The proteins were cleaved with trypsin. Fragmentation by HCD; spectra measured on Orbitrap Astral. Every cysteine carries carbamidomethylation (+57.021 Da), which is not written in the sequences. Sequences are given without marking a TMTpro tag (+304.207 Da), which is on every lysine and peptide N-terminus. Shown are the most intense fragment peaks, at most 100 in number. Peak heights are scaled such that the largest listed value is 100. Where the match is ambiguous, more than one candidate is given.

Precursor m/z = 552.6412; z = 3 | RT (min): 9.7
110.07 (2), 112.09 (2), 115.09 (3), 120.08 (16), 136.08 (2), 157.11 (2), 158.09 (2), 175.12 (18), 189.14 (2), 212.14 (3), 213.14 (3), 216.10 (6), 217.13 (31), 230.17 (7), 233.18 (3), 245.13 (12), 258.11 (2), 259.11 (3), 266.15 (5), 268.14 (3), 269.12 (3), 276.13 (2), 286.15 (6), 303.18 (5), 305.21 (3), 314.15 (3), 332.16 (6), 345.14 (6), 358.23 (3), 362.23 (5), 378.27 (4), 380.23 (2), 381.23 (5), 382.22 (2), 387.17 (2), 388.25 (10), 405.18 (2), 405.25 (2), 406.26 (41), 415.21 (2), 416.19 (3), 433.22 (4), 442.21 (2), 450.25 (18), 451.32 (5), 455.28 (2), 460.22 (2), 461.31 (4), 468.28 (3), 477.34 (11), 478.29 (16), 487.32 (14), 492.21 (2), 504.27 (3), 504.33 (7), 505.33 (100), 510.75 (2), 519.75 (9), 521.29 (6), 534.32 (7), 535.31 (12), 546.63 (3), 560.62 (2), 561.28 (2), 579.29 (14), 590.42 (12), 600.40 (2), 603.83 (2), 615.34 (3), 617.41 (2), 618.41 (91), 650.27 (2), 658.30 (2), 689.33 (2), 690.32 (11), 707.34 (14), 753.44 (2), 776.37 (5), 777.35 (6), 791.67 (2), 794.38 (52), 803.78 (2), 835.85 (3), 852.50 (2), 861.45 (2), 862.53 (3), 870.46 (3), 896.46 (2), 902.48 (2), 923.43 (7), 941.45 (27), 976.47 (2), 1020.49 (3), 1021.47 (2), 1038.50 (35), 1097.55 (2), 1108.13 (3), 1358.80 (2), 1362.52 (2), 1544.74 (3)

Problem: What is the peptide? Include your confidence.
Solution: {"TVLPFSQEFQR": "firm, 99%"}

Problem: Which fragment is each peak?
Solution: 112.09 (R-17 immonium) | 120.08 (F immonium) | 157.11 (y(1)-18) | 158.09 (y(1)-17) | 175.12 (y(1)) | 216.10 (int SQ) | 217.13 (int PF-28) | 245.13 (int PF) | 258.11 (int QE) | 276.13 (int FQ) | 286.15 (y(2)-17) | 303.18 (y(2)) | 305.21 (whole tag) | 314.15 (int PFS-18) | 332.16 (int PFS) | 378.27 (a(1)) | 387.17 (int QEF-18) | 405.18 (int QEF) | 406.26 (b(1)) | 433.22 (y(3)-17) | 450.25 (y(3)) | 460.22 (int PFSQ) | 477.34 (a(2)) | 487.32 (b(2)-18) | 492.21 (int FSQE) | 505.33 (b(2)) | 510.75 (y(8)-18^2) | 519.75 (y(8)^2) | 546.63 (precursor-18^3) | 561.28 (y(4)-18) | 579.29 (y(4)) | 590.42 (a(3)) | 600.40 (b(3)-18) | 618.41 (b(3)) | 689.33 (y(5)-18) | 690.32 (y(5)-17) | 707.34 (y(5)) | 776.37 (y(6)-18) | 777.35 (y(6)-17) | 794.38 (y(6)) | 862.53 (b(5)) | 923.43 (y(7)-18) | 941.45 (y(7)) | 1020.49 (y(8)-18) | 1021.47 (y(8)-17) | 1038.50 (y(8))

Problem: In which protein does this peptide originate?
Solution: Cytoplasmic FMR1-interacting protein 1 (CYFIP1, Q7L576), residues 867 to 877.

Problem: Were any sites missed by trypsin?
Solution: Zero.

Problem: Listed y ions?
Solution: y1, y2, y3, y4, y5, y6, y7 and y8.